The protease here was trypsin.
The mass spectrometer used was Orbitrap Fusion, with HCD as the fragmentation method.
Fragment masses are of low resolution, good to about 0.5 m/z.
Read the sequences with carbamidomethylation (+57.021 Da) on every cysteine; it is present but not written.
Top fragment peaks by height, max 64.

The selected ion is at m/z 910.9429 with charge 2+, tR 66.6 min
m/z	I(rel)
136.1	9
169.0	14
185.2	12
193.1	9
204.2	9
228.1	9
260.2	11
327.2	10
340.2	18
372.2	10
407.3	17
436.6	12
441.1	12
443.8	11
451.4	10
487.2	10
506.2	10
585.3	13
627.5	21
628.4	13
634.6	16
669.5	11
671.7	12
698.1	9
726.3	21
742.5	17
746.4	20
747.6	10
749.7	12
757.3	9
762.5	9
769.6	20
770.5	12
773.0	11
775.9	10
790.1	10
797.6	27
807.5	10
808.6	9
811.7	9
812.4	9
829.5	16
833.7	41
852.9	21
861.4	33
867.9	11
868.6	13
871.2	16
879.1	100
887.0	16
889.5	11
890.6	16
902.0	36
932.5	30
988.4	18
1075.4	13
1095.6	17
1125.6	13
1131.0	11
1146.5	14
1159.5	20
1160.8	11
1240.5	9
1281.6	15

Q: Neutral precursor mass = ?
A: Applying (m/z − 1.00728) × 2 yields 1819.871 Da.

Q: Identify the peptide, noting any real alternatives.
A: {"VPDNNADYVSPLEM[Oxidation]LK": "99%"}

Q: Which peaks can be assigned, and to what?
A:
902.0,p-H2O++
861.4,y15++
932.5,y8
726.3,b7
746.4,y6
988.4,b9
407.3,y3
1095.6,y9
1281.6,y11
1075.4,b10
260.2,y2
889.5,b8
747.6,y6 isotope
136.1,imm Y

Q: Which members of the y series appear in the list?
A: y2, y3, y6, y8, y9, y11 and y15.

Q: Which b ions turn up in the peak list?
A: b7, b8, b9 and b10.

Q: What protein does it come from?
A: DNA starvation/stationary phase protection protein (KEC54_27210, A0A1P8QMF8), residues 102 to 117; number of other genes with the same peptide: 1.